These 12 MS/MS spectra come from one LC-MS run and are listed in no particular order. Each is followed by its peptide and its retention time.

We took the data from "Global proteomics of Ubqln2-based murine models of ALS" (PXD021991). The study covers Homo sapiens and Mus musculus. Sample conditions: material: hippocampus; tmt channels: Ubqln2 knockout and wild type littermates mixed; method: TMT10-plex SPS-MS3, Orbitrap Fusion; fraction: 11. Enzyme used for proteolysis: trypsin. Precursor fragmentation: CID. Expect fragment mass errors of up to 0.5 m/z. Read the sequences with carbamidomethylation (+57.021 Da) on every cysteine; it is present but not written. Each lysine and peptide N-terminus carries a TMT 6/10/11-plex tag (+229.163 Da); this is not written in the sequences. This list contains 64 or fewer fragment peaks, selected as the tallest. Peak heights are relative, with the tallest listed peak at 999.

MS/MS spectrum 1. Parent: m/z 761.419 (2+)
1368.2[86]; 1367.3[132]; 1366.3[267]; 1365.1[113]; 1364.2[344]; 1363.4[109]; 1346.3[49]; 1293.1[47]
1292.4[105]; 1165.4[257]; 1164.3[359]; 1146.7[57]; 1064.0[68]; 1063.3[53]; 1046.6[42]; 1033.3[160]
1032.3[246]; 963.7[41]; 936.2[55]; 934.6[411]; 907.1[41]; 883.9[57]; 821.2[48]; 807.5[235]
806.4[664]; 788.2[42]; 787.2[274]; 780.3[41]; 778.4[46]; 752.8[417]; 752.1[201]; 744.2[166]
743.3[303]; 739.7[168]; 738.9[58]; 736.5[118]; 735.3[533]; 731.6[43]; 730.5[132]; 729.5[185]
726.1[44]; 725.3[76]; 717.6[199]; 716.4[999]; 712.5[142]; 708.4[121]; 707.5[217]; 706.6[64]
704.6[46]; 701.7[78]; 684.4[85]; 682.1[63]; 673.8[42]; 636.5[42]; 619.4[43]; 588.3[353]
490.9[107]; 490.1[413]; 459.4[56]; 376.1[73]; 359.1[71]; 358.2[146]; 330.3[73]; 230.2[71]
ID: QTEFAPEGGK (confidence 99%)
Matched peaks:
b1	358.2
y1	376.1
y3	490.1
b3	588.3
y4	619.4
a4	707.5
y5	716.4
b4	735.3
p-H2O^2+	752.1
a5	778.4
y6	787.2
b5	806.4
b5 13C	807.5
y7	934.6
b7	1032.3
b7 13C	1033.3
y8-NH3	1046.6
y8	1063.3
y9	1164.3
y9 13C	1165.4
tR = 54.6 min

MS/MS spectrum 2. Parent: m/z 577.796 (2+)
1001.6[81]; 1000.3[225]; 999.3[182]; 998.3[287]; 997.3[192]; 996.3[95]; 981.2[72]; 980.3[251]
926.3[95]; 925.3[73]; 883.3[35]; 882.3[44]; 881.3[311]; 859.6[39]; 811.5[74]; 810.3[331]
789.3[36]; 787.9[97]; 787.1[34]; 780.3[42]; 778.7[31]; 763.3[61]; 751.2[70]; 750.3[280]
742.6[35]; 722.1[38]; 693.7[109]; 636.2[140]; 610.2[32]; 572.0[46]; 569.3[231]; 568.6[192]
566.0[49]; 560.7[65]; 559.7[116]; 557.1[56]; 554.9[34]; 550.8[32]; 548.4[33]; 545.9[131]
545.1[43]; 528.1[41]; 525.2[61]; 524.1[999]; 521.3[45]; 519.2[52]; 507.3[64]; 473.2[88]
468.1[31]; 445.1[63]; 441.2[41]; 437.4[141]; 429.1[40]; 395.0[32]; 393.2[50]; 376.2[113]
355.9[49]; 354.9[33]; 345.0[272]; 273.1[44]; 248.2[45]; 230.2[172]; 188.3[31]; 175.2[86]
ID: DGAYNMVR (confidence 98%)
Matched peaks:
y1	175.2
b1	345.0
a3	445.1
b3	473.2
y4	519.2
p-H2O^2+	568.6
b4	636.2
b5	750.3
b5 13C	751.2
y7	810.3
y7 13C	811.5
b6	881.3
b6 13C	882.3
b7	980.3
b7 13C	981.2
tR = 32.3 min

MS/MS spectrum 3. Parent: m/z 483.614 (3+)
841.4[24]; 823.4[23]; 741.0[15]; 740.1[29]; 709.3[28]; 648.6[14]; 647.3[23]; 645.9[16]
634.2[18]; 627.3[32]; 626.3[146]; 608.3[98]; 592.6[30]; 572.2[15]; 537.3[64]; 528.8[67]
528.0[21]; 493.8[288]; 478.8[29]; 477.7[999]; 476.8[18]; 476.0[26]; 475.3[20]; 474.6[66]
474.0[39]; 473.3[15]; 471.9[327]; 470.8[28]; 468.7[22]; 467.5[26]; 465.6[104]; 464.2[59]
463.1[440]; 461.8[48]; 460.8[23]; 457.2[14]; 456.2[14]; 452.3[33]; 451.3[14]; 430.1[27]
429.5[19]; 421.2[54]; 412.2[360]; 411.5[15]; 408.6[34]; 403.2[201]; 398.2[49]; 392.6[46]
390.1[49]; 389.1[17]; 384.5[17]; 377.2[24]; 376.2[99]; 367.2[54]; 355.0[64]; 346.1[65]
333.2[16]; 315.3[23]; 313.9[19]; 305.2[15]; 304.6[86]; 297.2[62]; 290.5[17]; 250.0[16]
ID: HLQTNYSK (confidence 99%)
Matched peaks:
b3^2+	304.6
b1	367.2
y1	376.2
y1 13C	377.2
b5-H2O^2+	403.2
b5^2+	412.2
y5^2+	421.2
a2	452.3
y2	463.1
y2 13C	464.2
p-H2O^3+	477.7
b6^2+	493.8
b7^2+	537.3
b3	608.3
y3	626.3
y3 13C	627.3
b4	709.3
b5	823.4
y5	841.4
tR = 35.0 min

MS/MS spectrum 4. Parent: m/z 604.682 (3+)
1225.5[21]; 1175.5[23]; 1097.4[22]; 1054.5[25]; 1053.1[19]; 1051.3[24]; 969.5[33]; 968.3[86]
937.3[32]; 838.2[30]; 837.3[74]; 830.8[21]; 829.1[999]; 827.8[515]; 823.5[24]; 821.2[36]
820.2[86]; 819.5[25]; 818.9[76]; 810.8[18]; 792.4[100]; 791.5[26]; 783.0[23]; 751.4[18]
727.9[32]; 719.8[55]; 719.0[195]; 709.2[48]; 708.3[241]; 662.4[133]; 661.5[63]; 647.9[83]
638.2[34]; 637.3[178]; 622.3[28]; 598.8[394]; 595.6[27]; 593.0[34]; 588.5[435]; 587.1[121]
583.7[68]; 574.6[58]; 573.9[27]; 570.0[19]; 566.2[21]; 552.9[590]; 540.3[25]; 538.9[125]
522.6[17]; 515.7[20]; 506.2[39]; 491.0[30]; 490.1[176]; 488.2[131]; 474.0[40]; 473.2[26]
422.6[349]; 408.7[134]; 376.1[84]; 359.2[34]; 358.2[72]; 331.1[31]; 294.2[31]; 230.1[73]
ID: KQEMEAFNK (confidence 99%)
Matched peaks:
b1^2+	294.2
y1	376.1
b3^2+	422.6
y2-NH3	473.2
b4^2+	488.2
y2	490.1
y2 13C	491.0
b5^2+	552.9
b6^2+	588.5
p-H2O^3+	598.8
y3	637.3
y3 13C	638.2
y4	708.3
y4 13C	709.2
b8^2+	719.0
y5-NH3	820.2
y5-NH3 13C	821.2
y5	837.3
y5 13C	838.2
y6	968.3
y6 13C	969.5
y7	1097.4
b6	1175.5
y8	1225.5
tR = 74.0 min

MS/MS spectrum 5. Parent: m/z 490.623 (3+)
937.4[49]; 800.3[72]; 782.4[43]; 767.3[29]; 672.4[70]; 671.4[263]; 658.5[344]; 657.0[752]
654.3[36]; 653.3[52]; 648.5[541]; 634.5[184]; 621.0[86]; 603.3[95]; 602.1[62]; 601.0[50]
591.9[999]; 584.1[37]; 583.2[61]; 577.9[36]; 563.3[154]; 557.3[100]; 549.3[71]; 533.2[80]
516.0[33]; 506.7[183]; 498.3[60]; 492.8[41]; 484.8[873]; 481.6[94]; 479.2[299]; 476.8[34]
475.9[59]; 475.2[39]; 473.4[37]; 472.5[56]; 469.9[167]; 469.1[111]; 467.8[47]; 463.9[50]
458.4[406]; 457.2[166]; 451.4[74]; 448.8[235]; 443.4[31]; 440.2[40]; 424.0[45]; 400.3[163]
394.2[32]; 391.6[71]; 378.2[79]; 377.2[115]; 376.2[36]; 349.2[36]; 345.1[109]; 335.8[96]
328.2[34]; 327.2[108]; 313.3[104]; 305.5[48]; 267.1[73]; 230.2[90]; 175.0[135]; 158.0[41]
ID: FRHENVIGIR (confidence 99%)
Matched peaks:
y1-NH3	158.0
y1	175.0
b2^2+	267.1
y8^3+	313.3
b3^2+	335.8
y3	345.1
a1	349.2
b1	377.2
b4^2+	400.3
y4-H2O	440.2
b5^2+	457.2
y4	458.4
y8^2+	469.1
p-H2O^3+	484.8
b6^2+	506.7
b2	533.2
y5	557.3
b7^2+	563.3
b8^2+	591.9
b9^2+	648.5
b3-NH3	653.3
y6	671.4
y6 13C	672.4
y7	800.3
y8	937.4
tR = 57.0 min

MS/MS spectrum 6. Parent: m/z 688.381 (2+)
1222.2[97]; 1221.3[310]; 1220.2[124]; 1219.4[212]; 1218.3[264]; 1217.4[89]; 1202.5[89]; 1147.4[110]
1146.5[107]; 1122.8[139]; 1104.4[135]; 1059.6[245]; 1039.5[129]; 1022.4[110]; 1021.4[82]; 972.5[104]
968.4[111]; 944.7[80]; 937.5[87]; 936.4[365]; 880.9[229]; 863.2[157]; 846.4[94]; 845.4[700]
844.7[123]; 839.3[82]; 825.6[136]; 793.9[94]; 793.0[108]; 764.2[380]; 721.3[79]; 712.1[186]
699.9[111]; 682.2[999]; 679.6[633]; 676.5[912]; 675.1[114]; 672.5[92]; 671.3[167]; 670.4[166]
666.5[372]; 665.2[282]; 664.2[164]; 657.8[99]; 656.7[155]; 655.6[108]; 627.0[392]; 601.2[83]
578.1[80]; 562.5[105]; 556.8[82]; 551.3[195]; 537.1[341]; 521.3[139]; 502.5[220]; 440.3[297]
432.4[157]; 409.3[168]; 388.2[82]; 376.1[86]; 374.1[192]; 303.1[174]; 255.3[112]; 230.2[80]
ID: SSFLGTNPAPR (confidence 99%)
Matched peaks:
a2	376.1
y4	440.3
b3	551.3
b4	664.2
p-H2O^2+	679.6
b5	721.3
y8	825.6
b7	936.4
b7 13C	937.5
y9	972.5
y10	1059.6
b9	1104.4
tR = 65.6 min

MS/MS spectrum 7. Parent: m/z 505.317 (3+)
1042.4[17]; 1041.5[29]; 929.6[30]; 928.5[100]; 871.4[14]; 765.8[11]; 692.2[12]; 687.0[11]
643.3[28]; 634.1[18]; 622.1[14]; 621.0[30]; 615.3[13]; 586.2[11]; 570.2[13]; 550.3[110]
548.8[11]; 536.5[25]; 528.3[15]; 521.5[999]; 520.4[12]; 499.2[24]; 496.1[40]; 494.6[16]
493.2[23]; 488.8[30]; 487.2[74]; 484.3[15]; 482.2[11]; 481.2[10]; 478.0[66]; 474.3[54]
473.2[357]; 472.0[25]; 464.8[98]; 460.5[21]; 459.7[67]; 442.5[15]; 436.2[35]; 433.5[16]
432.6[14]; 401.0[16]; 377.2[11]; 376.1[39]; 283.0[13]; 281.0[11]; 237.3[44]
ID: LESQLAGIPK (confidence 99%)
Matched peaks:
y1	376.1
y1 13C	377.2
b6^2+	436.2
b7^2+	464.8
y2	473.2
y2 13C	474.3
p-H2O^3+	499.2
b8^2+ or y8^2+	521.5
y4	643.3
b6	871.4
b7	928.5
b7 13C	929.6
b8	1041.5
tR = 117.8 min

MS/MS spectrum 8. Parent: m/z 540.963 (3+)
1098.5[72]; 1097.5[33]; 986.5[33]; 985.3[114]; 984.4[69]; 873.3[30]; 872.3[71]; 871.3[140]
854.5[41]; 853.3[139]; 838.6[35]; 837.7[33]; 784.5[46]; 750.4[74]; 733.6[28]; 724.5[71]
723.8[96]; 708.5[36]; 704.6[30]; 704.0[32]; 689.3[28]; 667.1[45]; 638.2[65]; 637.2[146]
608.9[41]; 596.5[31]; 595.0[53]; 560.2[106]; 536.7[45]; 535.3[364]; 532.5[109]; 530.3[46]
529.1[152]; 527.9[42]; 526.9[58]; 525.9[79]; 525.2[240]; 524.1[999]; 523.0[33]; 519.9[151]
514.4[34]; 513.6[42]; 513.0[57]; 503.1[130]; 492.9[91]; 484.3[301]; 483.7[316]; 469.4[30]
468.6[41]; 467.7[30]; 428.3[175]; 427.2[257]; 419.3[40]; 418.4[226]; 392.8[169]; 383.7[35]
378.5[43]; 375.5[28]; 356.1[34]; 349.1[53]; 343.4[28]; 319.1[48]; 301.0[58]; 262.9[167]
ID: ICPPSSLLPHDR (confidence 99%)
Matched peaks:
y4^2+	262.9
b5^2+	392.8
y3	427.2
b7-H2O^2+	483.7
b7^2+	492.9
b2	503.1
y4	524.1
y4 13C	525.2
y10^2+	560.2
y5	637.2
y5 13C	638.2
b11^2+	723.8
y6	750.4
b5	784.5
b6-H2O	853.3
b6-H2O 13C	854.5
b6	871.3
b6 13C	872.3
b7	984.4
b8	1097.5
tR = 97.9 min

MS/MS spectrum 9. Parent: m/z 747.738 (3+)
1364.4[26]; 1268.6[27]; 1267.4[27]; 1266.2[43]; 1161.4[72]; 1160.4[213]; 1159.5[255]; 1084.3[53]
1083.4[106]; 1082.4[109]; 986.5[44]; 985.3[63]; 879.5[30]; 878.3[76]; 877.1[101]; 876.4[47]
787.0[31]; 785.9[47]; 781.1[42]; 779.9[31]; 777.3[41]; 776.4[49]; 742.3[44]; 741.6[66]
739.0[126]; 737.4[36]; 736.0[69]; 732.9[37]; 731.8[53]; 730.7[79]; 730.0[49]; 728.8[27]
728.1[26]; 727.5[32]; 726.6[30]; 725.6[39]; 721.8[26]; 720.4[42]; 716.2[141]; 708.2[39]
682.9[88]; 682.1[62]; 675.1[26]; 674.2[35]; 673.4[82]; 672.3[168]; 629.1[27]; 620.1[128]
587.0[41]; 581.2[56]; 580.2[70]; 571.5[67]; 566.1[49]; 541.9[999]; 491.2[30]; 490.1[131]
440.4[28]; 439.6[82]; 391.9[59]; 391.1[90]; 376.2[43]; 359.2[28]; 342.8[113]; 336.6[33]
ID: EMPPPPPPSPPSEPAQK (confidence 99%)
Matched peaks:
y4^2+	336.6
b4^2+	342.8
y1	376.2
b5^2+	391.1
b6^2+	439.6
b2	490.1
b2 13C	491.2
y8^2+	541.9
b9^2+	580.2
b10-H2O^2+ or b10-NH3^2+	620.1
y4	672.3
y4 13C	673.4
y12^2+	730.7
y15^2+	876.4
y7	985.3
y8	1082.4
b9	1159.5
b9 13C	1160.4
tR = 88.1 min

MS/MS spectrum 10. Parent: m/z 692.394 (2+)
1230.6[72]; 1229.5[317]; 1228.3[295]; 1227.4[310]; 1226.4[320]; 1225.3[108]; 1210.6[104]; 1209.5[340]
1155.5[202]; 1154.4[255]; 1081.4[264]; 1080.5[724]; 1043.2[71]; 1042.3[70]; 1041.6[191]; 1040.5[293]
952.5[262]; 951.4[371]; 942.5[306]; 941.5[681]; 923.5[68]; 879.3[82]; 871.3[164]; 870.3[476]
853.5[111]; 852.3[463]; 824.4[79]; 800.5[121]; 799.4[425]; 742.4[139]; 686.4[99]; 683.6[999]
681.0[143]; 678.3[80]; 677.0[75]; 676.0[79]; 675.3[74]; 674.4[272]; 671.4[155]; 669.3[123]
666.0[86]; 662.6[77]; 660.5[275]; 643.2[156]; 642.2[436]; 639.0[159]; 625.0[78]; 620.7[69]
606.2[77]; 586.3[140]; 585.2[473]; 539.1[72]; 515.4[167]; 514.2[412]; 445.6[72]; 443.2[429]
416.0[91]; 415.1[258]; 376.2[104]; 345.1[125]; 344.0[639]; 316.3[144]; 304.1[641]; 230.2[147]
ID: NVAAGPLVEER (confidence 99%)
Matched peaks:
y2	304.1
b1	344.0
a2	415.1
b2	443.2
b3	514.2
b4	585.2
b4 13C	586.3
b5	642.2
b5 13C	643.2
p-H2O^2+	683.6
y6	742.4
y7	799.4
y7 13C	800.5
a7	824.4
b7	852.3
y8	870.3
y8 13C	871.3
y9	941.5
y9 13C	942.5
b8	951.4
b8 13C	952.5
y10	1040.5
y10 13C	1041.6
b9	1080.5
b9 13C	1081.4
b10	1209.5
b10 13C	1210.6
tR = 62.2 min

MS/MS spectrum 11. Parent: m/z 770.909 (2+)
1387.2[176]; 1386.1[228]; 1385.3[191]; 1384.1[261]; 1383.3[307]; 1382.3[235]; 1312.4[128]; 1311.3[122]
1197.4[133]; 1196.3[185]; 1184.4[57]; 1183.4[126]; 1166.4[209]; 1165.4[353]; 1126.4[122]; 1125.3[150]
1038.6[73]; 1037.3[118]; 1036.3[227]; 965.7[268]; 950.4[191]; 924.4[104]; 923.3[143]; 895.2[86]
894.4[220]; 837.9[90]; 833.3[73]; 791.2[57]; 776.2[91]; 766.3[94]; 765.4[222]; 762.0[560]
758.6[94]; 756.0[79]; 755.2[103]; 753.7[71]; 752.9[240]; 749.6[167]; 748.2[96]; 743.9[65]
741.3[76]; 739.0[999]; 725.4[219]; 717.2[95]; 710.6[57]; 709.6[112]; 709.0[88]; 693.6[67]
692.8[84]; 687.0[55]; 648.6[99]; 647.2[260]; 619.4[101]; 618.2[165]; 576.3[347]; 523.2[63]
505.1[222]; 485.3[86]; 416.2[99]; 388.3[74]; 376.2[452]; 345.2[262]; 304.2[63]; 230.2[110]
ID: DACAEFLEK (confidence 99%)
Matched peaks:
b1	345.2
y1	376.2
a2	388.3
b2	416.2
y2	505.1
b3	576.3
y3	618.2
b4	647.2
a5 or y4-NH3	748.2
p-H2O^2+	762.0
y4	765.4
y4 13C	766.3
b5	776.2
y5	894.4
y5 13C	895.2
b6	923.3
b6 13C	924.4
b7	1036.3
b7 13C	1037.3
y7	1125.3
y7 13C	1126.4
b8	1165.4
b8 13C	1166.4
y8	1196.3
y8 13C	1197.4
tR = 91.2 min

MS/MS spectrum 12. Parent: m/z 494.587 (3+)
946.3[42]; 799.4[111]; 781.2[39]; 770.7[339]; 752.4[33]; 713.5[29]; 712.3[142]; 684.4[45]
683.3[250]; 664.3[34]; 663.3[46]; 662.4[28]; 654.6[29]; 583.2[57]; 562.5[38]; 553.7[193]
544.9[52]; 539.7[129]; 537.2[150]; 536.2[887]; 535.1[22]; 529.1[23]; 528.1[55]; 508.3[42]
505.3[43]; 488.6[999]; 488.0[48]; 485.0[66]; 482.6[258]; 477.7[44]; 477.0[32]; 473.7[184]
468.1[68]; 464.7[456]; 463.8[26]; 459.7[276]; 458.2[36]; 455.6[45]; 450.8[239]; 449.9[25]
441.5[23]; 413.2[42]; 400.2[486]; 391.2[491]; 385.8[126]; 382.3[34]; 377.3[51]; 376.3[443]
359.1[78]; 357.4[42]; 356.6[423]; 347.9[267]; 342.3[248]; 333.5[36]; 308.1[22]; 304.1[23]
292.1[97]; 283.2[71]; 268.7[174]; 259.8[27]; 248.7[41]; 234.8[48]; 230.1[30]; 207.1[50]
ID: EHSESFCK (confidence 99%)
Matched peaks:
y2^2+	268.7
b3^2+	292.1
y3^2+	342.3
b4-H2O^2+	347.9
b4^2+	356.6
b1	359.1
y1	376.3
y1 13C	377.3
y4^2+	385.8
b5-H2O^2+	391.2
b5^2+	400.2
b6-H2O^2+	464.7
b6^2+	473.7
p-H2O^3+	488.6
y2	536.2
y2 13C	537.2
b7^2+	553.7
y7^2+	562.5
b3	583.2
y3	683.3
y3 13C	684.4
b4	712.3
b4 13C	713.5
b5	799.4
b6	946.3
tR = 25.5 min